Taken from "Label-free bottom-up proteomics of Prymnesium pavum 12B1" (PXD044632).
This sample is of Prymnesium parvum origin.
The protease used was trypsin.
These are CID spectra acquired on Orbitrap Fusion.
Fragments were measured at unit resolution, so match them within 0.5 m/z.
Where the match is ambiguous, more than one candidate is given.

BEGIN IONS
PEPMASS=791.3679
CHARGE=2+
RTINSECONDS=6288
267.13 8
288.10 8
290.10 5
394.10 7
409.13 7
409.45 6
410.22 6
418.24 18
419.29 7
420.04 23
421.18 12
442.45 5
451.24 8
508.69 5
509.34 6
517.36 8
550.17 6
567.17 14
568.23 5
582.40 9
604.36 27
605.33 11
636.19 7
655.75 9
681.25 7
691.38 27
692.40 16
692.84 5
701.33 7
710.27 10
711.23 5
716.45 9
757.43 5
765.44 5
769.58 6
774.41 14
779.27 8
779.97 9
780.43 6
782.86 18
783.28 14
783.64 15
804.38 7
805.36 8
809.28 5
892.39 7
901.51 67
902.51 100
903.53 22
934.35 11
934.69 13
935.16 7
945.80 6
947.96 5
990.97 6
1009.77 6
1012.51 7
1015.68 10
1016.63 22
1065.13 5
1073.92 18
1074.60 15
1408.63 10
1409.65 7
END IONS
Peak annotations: 290.10 -> y(2) +DR; 418.24 -> y(3) +K; 517.36 -> y(4) +V; 604.36 -> y(5) +S; 691.38 -> y(6) +S; 804.38 -> y(7) +L; 901.51 -> y(8) +P; 451.24 -> y(8)^2; 1015.68 -> y(9) +N; 420.04 -> b(3) +C(+39.99)EF; 567.17 -> b(4) +F; 681.25 -> b(5) +N; 550.17 -> b(4)-NH3; 568.23 -> b(4)+i; 605.33 -> y(5)+i; 692.40 -> y(6)+i
Suggested sequence: C(+39.99)EFFNPLSSVKDR
Conf.: medium
Observed mass: 1580.721 Da